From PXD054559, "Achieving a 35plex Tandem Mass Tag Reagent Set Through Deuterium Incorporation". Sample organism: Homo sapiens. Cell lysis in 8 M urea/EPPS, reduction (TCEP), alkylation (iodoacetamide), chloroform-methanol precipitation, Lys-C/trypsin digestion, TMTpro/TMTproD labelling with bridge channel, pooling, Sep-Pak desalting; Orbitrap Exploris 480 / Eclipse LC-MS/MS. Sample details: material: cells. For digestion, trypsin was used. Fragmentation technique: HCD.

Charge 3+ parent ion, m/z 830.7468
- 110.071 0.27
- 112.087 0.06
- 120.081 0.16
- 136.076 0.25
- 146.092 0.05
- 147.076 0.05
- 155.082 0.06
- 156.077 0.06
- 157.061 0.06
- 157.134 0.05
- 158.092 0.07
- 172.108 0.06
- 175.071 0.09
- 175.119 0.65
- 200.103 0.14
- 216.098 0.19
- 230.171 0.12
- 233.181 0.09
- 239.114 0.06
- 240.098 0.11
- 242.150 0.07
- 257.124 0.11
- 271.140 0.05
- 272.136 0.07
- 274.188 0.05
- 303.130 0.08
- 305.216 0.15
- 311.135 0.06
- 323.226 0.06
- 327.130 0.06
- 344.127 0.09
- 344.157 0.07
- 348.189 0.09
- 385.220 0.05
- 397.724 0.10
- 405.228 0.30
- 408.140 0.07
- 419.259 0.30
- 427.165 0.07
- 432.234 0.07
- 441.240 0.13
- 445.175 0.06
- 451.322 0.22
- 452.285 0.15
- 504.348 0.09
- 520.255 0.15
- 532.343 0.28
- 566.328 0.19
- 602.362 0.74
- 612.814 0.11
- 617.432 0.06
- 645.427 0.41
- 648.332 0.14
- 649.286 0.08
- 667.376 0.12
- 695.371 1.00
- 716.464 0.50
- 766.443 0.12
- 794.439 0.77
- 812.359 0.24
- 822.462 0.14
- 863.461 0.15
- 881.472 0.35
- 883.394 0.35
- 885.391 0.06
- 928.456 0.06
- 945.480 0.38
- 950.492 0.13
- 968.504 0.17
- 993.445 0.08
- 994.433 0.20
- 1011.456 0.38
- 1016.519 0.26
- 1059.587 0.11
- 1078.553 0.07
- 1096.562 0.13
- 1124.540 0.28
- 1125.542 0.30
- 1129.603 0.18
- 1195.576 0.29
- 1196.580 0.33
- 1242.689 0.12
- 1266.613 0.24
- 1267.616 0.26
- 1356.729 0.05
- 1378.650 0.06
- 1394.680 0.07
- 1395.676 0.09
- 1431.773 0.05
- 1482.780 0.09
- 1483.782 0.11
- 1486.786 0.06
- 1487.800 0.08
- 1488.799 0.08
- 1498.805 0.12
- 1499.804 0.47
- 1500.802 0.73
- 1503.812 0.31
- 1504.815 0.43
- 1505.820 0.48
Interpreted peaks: 112.087 -> imm(R-NH3); 120.081 -> imm(F); 136.076 -> imm(Y); 158.092 -> y1-NH3; 175.119 -> y1; 271.140 -> int QAA; 274.188 -> y2; 303.130 -> int SSQ; 305.216 -> cleaved tag; 344.157 -> int SQQ; 405.228 -> y3; 408.140 -> int YED; 452.285 -> b1; 520.255 -> y4; 566.328 -> b2; 667.376 -> a3; 695.371 -> b3; 766.443 -> a4; 794.439 -> b4; 812.359 -> y6; 863.461 -> b5-H2O; 881.472 -> b5; 883.394 -> y7; 950.492 -> b6-H2O; 968.504 -> b6; 993.445 -> y8-H2O; 994.433 -> y8-NH3; 1011.456 -> y8; 1078.553 -> b7-H2O; 1096.562 -> b7; 1124.540 -> y9; 1125.542 -> y9 M+1; 1195.576 -> y10; 1196.580 -> y10 M+1; 1266.613 -> y11; 1267.616 -> y11 M+1; 1394.680 -> y12; 1395.676 -> y12 M+1
Peptide: (tmtpro)-FNEVSSQQAAIQAYEDMVR
Est. probability: 0.99
Modified residues: a TMTpro tag on the N-terminus
Share of listed intensity explained: 46%
Source protein: Ferroptosis suppressor protein 1 (AIFM2, Q9BRQ8)
Protein positions: 119-137
Measured neutral mass: 2489.219 Da
Residues whose order the peaks leave open: Y14-E15